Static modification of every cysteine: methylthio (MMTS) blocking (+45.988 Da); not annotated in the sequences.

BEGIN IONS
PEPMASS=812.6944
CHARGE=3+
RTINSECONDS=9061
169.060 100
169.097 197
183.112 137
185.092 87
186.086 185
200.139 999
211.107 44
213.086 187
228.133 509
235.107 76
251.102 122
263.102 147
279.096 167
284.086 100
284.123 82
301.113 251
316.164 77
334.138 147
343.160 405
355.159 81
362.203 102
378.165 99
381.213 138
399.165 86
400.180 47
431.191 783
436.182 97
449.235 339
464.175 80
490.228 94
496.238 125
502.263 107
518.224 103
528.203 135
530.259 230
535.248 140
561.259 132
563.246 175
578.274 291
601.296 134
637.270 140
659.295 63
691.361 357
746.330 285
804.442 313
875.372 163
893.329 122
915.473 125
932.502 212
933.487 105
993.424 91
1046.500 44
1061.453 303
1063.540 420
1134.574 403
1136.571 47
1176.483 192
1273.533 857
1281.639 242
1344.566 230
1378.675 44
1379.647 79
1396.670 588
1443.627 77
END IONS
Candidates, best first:
1) GQDYVPAFDVAPDWESYDYAK (99%)
Modified residues: none
Molecular formula: C113H150N24O37
Error: +0.8 ppm
Backbone bonds with an ion: 14 of 20
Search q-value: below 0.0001
Protein's organism: Saccharomyces cerevisiae
Order taken from the database: G1-Q2, P6-D9, Y19-K21
Fragment matches: 381.213 = y3; 496.238 = y4; 659.295 = y5; 746.330 = y6; 875.372 = y7; 1061.453 = y8; 1176.483 = y9; 1273.533 = y10; 637.270 = y10^2; 1344.566 = y11; 1443.627 = y12; 186.086 = b2; 301.113 = b3; 464.175 = b4; 563.246 = b5; 993.424 = b9; 200.139 = y2-H2O; 169.060 = b2-NH3; 284.086 = b3-NH3; 436.182 = a4; 535.248 = a5; 284.123 = internal APD; 316.164 = internal PAF; 334.138 = internal AFD; 378.165 = internal DYV; 399.165 = internal PDW; 431.191 = internal PAFD; 528.203 = internal PDWE; 530.259 = internal PAFDV; 601.296 = internal PAFDVA

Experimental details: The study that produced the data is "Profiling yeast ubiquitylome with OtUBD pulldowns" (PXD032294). The biological source of the sample is Saccharomyces cerevisiae. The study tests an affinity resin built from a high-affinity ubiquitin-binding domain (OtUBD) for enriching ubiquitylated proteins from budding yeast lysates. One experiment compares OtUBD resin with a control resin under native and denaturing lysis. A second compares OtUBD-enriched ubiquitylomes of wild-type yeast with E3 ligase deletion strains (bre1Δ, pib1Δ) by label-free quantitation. Proteolysis was carried out with trypsin. The spectra were recorded on Q Exactive.